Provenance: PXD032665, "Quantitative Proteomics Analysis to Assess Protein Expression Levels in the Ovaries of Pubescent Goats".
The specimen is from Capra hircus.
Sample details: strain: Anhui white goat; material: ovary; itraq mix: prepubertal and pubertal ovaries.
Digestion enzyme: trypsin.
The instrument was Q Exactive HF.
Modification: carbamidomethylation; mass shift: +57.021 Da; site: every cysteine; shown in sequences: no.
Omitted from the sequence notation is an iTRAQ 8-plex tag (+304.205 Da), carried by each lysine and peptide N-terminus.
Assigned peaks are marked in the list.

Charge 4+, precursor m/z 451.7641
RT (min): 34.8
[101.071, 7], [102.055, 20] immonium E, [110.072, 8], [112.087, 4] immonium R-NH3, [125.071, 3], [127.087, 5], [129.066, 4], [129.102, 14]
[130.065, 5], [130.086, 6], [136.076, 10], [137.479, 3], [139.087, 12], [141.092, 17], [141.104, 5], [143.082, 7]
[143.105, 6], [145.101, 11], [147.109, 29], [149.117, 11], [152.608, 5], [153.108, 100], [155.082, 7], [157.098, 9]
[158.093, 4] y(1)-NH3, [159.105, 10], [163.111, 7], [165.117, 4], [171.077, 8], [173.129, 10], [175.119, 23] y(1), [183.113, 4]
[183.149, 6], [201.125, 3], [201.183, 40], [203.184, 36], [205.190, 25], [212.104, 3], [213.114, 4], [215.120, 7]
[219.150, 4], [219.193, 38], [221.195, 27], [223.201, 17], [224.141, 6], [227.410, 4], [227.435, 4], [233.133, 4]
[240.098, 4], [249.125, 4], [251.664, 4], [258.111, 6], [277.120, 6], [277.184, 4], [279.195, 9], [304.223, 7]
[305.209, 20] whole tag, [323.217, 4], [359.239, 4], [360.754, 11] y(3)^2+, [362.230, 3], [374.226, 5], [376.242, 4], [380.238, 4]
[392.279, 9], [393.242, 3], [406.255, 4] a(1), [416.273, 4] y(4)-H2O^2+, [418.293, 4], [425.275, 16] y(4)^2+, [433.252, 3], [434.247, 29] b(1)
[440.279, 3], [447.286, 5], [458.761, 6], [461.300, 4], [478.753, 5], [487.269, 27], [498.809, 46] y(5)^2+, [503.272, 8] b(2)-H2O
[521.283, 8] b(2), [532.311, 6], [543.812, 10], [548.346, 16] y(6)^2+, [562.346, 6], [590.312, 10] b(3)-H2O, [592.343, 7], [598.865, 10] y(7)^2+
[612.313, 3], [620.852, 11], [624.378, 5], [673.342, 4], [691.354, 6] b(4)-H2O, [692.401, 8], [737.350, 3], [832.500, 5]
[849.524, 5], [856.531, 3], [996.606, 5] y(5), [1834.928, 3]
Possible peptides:
#1 ESSTVFELKR, probability 0.99
Monoisotopic mass: 1803.0352 Da | Mass error: -4.4 ppm | Share of listed intensity explained: 24% | Neutral mass: 1803.027 Da